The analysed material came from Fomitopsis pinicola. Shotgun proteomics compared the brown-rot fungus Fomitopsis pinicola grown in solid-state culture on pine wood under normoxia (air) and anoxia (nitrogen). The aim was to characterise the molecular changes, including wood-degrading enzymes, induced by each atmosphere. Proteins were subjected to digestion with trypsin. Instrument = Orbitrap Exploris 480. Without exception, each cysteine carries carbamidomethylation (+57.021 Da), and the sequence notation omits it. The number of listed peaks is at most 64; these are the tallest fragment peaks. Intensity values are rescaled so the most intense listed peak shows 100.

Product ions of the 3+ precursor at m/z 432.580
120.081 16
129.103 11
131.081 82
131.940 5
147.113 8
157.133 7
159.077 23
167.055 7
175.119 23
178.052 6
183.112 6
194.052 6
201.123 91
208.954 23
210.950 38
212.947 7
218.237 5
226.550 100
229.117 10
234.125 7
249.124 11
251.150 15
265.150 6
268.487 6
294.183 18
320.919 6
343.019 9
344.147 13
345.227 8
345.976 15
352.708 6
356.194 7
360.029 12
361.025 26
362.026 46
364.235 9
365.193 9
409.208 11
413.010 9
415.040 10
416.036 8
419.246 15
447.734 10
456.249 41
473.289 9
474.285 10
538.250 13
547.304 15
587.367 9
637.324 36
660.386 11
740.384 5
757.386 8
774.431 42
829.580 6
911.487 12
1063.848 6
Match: SALLHNIQIMR
Reliability: 0.99
Mods: none; Intensity explained: 30%; Cleavages seen: 7 of 10; Order taken from the database: S1-A2, I9-M10
Interpreted peaks:
131.081 → a2
159.077 → b2
175.119 → y1
356.194 → int. NIQ
364.235 → int. LLH
365.193 → int. LHN
419.246 → y3
447.734 → y7-NH3²⁺
456.249 → y7²⁺
547.304 → y4
660.386 → y5
774.431 → y6
911.487 → y7